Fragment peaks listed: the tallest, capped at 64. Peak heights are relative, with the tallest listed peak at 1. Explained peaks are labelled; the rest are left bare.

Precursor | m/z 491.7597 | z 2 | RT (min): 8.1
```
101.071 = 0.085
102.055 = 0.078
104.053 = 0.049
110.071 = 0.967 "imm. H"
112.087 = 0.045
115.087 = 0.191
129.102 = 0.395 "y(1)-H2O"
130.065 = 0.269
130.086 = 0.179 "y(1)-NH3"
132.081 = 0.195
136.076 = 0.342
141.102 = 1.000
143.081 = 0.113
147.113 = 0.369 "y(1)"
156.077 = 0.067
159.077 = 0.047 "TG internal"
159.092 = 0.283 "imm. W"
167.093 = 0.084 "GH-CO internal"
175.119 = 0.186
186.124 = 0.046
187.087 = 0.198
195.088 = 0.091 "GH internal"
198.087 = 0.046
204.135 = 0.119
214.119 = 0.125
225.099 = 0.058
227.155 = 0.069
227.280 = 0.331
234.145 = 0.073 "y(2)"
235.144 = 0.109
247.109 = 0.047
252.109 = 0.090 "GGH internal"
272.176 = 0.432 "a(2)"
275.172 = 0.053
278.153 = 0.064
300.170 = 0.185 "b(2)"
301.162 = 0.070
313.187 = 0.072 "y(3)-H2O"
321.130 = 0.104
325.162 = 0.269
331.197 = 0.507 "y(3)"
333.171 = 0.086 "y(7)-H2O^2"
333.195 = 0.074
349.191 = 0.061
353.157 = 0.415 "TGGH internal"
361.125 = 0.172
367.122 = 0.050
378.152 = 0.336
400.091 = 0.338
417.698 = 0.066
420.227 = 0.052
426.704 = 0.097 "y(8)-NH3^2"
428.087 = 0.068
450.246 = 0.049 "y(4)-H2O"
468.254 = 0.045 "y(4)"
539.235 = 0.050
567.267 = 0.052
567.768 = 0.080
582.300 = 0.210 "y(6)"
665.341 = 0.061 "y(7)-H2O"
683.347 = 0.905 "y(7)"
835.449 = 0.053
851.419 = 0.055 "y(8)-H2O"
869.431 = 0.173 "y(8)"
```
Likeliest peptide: LWTGGHPSK (confident)
Modified residues: none
Chemical formula: C45H67N13O12
Precursor mass error: +1.7 ppm
Explained intensity: 50%
Bonds covered: 7 of 8
Precursor neutral mass: 981.505 Da
Residues whose order the peaks leave open: none

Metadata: The proteins had been digested by trypsin. Tandem mass spectra were obtained by HCD.